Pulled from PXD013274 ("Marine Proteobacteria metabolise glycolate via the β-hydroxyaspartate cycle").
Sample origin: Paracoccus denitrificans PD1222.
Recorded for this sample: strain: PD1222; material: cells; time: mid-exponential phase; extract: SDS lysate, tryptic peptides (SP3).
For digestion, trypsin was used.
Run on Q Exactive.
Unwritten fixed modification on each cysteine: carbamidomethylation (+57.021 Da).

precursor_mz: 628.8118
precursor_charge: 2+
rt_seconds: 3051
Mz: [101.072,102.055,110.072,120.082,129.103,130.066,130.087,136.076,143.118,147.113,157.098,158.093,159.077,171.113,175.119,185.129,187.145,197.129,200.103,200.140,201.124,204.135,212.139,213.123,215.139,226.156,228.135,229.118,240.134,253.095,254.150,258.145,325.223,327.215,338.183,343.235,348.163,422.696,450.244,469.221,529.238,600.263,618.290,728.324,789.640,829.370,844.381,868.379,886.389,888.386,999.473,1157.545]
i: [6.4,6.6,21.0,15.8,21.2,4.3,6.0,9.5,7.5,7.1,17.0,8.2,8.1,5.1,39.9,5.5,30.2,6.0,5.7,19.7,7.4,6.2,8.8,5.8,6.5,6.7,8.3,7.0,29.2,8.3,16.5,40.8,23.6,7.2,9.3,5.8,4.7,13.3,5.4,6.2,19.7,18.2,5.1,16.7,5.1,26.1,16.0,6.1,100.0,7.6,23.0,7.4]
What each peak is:
101.072 → imm(Q)
129.103 → a2+
136.076 → imm(Y)
143.118 → int(LG-CO)
157.098 → b2+
158.093 → y1-NH3+
159.077 → int(GT)
171.113 → int(LG)
175.119 → y1+
187.145 → int(TL-CO)
197.129 → int(TL-H2O)
215.139 → int(TL)
240.134 → b3-H2O+
258.145 → b3+
338.183 → y2+
469.221 → y3+
600.263 → y4+
728.324 → y5+
829.370 → y6+
868.379 → y7-H2O+
886.389 → y7+
999.473 → y8+
1157.545 → y10+
Top hit: VGTLGTQMMYR (confidence 0.99)
Modified residues: none
Error: +3.0 ppm
Explained intensity: 62%
Cleavages seen: 10 of 10
Source protein: Glutamate--cysteine ligase (Pden_2845, A1B5Y5)
Position in protein: 168-178
Taxon: Paracoccus denitrificans